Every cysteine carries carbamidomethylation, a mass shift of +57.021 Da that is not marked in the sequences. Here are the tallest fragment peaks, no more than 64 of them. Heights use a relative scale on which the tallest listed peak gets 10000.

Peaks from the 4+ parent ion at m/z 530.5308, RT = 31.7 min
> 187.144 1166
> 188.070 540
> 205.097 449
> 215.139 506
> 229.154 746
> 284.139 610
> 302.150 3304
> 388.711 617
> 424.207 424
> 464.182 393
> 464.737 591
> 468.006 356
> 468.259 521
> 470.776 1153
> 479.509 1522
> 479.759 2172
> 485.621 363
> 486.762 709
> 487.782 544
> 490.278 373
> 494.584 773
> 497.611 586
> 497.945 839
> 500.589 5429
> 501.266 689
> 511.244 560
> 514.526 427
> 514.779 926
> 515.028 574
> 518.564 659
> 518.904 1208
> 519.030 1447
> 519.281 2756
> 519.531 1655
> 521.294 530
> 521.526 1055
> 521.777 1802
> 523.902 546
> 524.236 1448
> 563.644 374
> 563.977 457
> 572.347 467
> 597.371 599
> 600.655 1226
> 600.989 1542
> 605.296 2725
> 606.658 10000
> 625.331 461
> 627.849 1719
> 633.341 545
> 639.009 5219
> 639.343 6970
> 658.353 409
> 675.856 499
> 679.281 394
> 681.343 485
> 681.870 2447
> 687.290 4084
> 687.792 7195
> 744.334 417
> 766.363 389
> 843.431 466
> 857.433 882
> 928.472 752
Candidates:
  VQRTDRVKGVDVHPTEPW (0.90)
Mods: none
Chemical formula: C93H147N29O28
Monoisotopic mass: 2118.0970 Da
Mass error: -1.4 ppm
Matched intensity: 34%
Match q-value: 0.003
Protein: Coatomer subunit beta' (CHLRE_02g118500v5, A8JGS8)
Protein positions: 12-29
Organism: Chlamydomonas reinhardtii
Assigned peaks: 606.658 [b16+++], 639.343 [b17+++ iso1], 639.009 [b17+++], 302.150 [y2], 627.849 [b11++], 497.945 [b13+++ iso1], 284.139 [y2-H2O], 497.611 [b13+++], 468.259 [b4-NH3], 563.977 [b15+++ iso1], 205.097 [y1], 424.207 [y7-H2O++], 563.644 [b15+++]

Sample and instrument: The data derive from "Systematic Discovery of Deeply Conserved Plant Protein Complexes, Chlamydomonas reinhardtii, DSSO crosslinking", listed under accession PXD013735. The sample was obtained from Chlamydomonas reinhardtii. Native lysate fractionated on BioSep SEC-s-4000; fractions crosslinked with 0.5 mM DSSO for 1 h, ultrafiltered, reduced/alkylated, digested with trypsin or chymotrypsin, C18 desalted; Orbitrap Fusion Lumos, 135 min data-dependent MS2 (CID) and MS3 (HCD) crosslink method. Sample details: run type: fraction series; strain: UTEX 90; material: whole-cell native extract; treatment: DSSO crosslinking (0.5 mM, 1 hour); extract: size exclusion chromatography fraction of native extract; fraction: SEC fraction 14. Proteolytic enzyme: chymotrypsin. Tandem mass spectra were obtained on Orbitrap Fusion Lumos by means of CID fragmentation.